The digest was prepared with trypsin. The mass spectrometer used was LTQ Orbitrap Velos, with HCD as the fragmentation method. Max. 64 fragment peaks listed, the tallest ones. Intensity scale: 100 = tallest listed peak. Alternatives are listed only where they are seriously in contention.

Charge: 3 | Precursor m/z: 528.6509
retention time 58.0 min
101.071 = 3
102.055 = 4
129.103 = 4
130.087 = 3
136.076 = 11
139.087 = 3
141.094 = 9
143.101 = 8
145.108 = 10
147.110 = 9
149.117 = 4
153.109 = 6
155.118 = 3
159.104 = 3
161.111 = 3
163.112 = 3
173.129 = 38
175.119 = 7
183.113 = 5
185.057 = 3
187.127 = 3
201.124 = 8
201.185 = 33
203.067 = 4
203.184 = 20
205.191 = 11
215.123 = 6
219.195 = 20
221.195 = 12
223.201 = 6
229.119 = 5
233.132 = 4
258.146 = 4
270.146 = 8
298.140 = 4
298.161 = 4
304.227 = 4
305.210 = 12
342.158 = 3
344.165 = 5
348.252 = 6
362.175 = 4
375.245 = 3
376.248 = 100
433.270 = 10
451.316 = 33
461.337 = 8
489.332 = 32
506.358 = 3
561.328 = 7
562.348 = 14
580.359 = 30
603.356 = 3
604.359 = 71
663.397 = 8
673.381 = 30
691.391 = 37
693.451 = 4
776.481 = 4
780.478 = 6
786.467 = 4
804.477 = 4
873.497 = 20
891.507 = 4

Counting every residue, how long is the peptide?
It has 9 residues.

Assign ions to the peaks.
{"y_1": 451.316, "y_2": 580.359, "y_4": 780.478, "b_1": 376.248, "b_2": 489.332, "b_3": 604.359, "b_4": 691.391, "b_5": 804.477, "b_6": 891.507, "y_2-H2O": 562.348, "b_4-H2O": 673.381, "b_5-H2O": 786.467, "b_6-H2O": 873.497, "a_1": 348.252, "a_2": 461.337, "a_4": 663.397, "a_5": 776.481, "int SL-CO": 173.129, "int SL-H2O": 183.113, "int DS-H2O": 185.057, "int SL": 201.124, "int DS": 203.067, "int ID": 229.119, "Imm-E": 102.055, "cleaved tag": 305.210}

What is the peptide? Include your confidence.
1. [iTRAQ8plex]-AIDSLSIEK[iTRAQ8plex] (confident)

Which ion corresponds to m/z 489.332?
Ion: b_2. m/z: 489.332. Corresponds to the first 2 residues (AI), charge 1+.

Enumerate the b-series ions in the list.
b1, b2, b3, b4, b5 and b6.